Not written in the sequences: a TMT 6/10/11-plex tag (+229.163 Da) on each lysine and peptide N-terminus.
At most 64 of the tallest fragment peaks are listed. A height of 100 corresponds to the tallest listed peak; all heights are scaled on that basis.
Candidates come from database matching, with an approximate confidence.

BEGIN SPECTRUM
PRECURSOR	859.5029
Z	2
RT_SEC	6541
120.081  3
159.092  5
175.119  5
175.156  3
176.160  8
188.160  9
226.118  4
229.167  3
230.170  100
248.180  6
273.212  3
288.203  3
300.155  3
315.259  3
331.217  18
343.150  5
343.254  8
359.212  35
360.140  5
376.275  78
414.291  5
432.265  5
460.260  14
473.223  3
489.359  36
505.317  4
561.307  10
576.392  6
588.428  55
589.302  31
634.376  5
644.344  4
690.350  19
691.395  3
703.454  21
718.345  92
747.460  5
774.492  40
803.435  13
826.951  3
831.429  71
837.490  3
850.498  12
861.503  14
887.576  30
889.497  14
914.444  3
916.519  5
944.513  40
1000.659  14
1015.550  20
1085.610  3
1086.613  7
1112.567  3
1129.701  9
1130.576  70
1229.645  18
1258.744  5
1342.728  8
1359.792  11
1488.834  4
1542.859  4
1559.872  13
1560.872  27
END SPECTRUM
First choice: ETEEIIADVLK - secure, 99%
Precursor mass error: -0.2 ppm; Cleavages seen: 10 of 10; Species: Drosophila melanogaster
Peak labels: 230.17 [cleaved tag], 300.16 [internal IAD], 331.22 [a(1)], 359.21 [b(1)], 360.14 [internal TEE], 376.28 [y(1)], 432.27 [a(2)], 460.26 [b(2)], 473.22 [internal TEEI], 489.36 [y(2)], 561.31 [a(3)], 588.43 [y(3)], 589.30 [b(3)], 690.35 [a(4)], 703.45 [y(4)], 718.35 [b(4)], 774.49 [y(5)], 803.44 [a(5)], 831.43 [b(5)], 850.50 [precursor-H2O²⁺], 887.58 [y(6)], 916.52 [a(6)], 944.51 [b(6)], 1000.66 [y(7)], 1015.55 [b(7)], 1112.57 [b(8)-H2O], 1129.70 [y(8)], 1130.58 [b(8)], 1229.65 [b(9)], 1258.74 [y(9)], 1342.73 [b(10)], 1359.79 [y(10)]

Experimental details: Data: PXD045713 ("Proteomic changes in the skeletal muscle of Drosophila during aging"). The sample derives from Drosophila melanogaster. Conditions of this sample: run type: fraction series; strain: w1118; material: thorax (skeletal muscle), male; mixed conditions: age 1 week and 8 weeks; fraction: 6. enzyme=trypsin. The fragmentation method was HCD, and the measurements were made on Orbitrap Fusion.